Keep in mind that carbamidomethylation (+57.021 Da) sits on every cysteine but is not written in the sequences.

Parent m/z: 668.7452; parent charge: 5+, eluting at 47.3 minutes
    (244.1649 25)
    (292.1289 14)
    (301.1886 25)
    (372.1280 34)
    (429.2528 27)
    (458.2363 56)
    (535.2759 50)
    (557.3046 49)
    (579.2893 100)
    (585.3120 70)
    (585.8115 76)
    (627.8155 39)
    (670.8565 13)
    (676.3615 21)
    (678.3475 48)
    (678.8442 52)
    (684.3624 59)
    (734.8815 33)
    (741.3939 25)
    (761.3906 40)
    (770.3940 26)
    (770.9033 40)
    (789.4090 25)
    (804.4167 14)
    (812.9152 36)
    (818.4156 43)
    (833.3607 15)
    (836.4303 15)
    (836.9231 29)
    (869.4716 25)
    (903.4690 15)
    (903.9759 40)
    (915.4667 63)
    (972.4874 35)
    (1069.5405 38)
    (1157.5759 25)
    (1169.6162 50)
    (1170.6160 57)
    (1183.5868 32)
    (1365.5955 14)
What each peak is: y2 244.1649, y3 301.1886, y6 557.3046, y8 761.3906, y9 818.4156, y10 915.4667, y10^2 458.2363, y11 972.4874, y12 1069.5405, y12^2 535.2759, y14 1183.5868, b9 1157.5759, b9^2 579.2893, b10^2 627.8155, b11^2 684.3624, b14^2 812.9152, b15^2 869.4716, b14-17^2 804.4167, internal-YQ 292.1289
Candidate sequences: {"RKELEQVCNPIISGLYQGAGGPGPGGFGAQGPK": "90%"}
Modified residues: only the fixed ones; Molecular formula: C146H231N43O45S; Theoretical neutral mass: 3338.6830 Da; Source protein: Heat shock 70 kDa protein 1A (HSPA1A, P0DMV8); Position in protein: 596-628; Organism: Homo sapiens; Neutral mass: 3338.690 Da

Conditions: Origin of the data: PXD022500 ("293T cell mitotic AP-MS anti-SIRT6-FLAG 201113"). Derived from Homo sapiens. Sample details: strain: HEK293T; material: cells; treatment: paclitaxel (mitotic arrest); time: mitosis; medium: DMEM with 10% fetal bovine serum; extract: anti-FLAG immunoprecipitation, in-gel digest. For digestion, trypsin was used. Acquisition details: instrument Q Exactive HF, fragmentation HCD.